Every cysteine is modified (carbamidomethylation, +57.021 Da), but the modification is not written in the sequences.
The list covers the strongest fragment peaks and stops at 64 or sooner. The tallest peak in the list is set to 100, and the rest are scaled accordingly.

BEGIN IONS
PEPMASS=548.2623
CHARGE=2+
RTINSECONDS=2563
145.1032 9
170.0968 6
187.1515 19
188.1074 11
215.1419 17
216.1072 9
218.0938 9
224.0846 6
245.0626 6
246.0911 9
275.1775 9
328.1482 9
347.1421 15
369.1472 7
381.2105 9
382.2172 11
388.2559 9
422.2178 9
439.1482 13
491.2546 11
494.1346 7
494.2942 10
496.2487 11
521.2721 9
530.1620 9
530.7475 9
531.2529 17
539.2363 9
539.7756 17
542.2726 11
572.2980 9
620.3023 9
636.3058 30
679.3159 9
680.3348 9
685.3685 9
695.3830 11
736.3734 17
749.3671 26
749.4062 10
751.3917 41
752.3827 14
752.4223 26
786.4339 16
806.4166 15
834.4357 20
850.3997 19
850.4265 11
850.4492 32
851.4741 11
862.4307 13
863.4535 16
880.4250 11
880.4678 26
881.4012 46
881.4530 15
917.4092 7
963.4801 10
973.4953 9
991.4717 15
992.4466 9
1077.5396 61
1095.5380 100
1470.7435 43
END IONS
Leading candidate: NMTIDVM[Oxidation]QK (prob. 90%)
Formula: C44H78N12O16S2
Calculated mass: 1094.5100 Da
Mass error: +0.0 ppm
Share of listed intensity explained: 10%
Bonds covered: 4 of 8
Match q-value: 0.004
Organism: Fasciola hepatica
Neutral mass: 1094.510 Da
Order not shown by the fragments: N1-M2, V6-K9
What each peak is: y5 = 636.31 | y7-CH4SO = 786.43 | b3 = 347.14 | y7 = 850.43 | y8-H2O = 963.48 | a2 = 218.09 | b2 = 246.09 | y4 = 521.27

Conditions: The sample originates from Fasciola hepatica. Sample conditions: material: extracellular vesicles from excretory-secretory products; time: adult stage, 5 h culture; extract: gravity flow dialysis isolation. Proteins were subjected to digestion with trypsin.